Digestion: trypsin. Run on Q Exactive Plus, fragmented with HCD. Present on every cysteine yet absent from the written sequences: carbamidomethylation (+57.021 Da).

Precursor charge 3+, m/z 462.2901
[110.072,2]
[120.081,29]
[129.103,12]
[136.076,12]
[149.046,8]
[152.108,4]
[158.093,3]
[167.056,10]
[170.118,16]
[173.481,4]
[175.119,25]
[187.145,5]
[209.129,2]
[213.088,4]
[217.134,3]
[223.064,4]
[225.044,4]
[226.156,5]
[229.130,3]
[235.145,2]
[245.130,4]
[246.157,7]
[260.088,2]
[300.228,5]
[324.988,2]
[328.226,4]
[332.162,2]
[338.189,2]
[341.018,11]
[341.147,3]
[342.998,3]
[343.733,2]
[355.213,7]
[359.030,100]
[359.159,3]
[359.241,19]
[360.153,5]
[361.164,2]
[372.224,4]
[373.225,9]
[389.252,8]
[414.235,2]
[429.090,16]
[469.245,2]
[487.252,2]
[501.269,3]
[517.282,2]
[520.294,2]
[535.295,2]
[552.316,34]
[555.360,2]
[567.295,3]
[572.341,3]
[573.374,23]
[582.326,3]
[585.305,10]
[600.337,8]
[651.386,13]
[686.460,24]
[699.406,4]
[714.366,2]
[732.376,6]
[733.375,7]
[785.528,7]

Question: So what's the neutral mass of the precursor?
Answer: Using (m/z − 1.00728) × 3, the mass is 1383.848 Da.

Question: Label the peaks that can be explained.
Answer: y1 +R at 175.119; y2 +A at 246.157; y3 +I at 359.241; y4 +K[hydroxyisobutyryl] at 573.374; y5 +L at 686.460; y5++ at 343.733; y6 +V at 785.528; y10++ at 572.341; b4 at 414.235; b5 +S at 501.269; b6 +V at 600.337; b7 +V at 699.406; y1-NH3 at 158.093; y2-NH3 at 229.130; y4-H2O at 555.360; b6-H2O at 582.326; internal GDS at 260.088; internal GDSV at 359.159

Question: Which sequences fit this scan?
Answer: LKGDSVVLK[hydroxyisobutyryl]IAR [highly likely]

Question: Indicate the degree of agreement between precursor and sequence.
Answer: Against the calculated m/z of 462.2889, the error is +2.5 ppm.

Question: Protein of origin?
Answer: Immunoglobulin superfamily member 8 (Igsf8, Q8R366), residues 103 to 114.

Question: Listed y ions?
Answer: y1, y2, y3, y4, y5, y6 and y10.